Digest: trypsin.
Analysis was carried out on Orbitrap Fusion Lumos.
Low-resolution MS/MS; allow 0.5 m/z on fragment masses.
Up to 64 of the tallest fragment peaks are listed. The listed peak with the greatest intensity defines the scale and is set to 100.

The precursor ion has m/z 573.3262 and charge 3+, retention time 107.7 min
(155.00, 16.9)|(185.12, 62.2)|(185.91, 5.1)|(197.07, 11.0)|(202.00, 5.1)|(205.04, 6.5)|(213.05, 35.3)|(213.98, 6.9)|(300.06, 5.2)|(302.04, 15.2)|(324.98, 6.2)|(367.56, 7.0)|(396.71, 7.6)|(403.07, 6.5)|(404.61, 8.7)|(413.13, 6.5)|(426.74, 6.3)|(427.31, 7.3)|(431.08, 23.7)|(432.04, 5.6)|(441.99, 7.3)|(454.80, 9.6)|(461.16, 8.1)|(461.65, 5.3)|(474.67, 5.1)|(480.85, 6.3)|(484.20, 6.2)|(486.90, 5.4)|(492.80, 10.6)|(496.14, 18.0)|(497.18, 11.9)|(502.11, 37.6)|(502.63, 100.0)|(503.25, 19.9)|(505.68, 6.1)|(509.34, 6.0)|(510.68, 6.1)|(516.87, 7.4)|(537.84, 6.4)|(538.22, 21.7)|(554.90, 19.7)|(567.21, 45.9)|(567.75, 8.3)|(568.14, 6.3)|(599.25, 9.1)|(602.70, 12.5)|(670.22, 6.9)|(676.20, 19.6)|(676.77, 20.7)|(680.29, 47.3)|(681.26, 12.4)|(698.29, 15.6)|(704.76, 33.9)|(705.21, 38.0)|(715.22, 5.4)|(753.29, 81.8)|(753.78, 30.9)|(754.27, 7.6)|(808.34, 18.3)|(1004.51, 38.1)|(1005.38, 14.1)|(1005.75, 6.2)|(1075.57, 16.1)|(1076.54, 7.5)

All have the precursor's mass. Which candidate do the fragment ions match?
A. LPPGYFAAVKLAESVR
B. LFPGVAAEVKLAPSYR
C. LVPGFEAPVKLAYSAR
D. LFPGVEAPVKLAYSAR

Best fit: C
The b and y ions that match come to 2 for A, 5 for B, 15 for C and 11 for D.

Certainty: almost certain, 99%
Identified fragments: a2 (185.12), b2 (213.05), y7++ (404.61), y4 (496.14), y9++ or y14+++ (502.63), b10-H2O++ (510.68), y10++ (538.22), y5 (567.21), y11++ or b12-H2O++ (602.70), y12++ (676.77), y6 (680.29), y6 isotope (681.26), y13++ (705.21), y14++ (753.29), y7 (808.34), y9 (1004.51), y9 isotope (1005.38), y10 (1075.57), y10 isotope (1076.54)